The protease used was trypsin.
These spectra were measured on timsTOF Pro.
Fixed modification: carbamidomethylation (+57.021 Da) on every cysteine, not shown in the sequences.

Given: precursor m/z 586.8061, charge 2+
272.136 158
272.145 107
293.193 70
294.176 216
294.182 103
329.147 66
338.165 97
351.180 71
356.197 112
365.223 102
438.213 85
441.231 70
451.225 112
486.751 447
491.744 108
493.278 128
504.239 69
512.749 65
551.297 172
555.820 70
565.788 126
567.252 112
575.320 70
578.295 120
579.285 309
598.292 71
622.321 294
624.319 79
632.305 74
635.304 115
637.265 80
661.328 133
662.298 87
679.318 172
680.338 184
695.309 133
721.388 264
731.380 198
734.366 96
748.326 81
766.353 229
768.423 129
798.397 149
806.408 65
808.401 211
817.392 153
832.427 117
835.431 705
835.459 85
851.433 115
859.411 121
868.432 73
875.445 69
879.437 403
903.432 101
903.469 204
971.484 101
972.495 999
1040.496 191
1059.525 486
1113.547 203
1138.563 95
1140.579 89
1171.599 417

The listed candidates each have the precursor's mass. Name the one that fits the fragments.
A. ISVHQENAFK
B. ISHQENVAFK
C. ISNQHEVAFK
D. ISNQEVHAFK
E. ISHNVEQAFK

Selected: E, ISHNVEQAFK. Matching the b and y ions to the spectrum gives 7 for A, 8 for B, 7 for C, 7 for D and 13 for E.

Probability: 99%
Peak annotations: 294.182 y2; 329.147 EQA internal; 351.180 HNV internal; 365.223 y3; 438.213 SHNV internal; 486.751 y8 2+; 493.278 y4; 551.297 b5; 578.295 precursor-NH3 2+; 622.321 y5; 680.338 b6; 721.388 y6; 808.401 b7; 835.431 y7; 879.437 b8; 972.495 y8; 1059.525 y9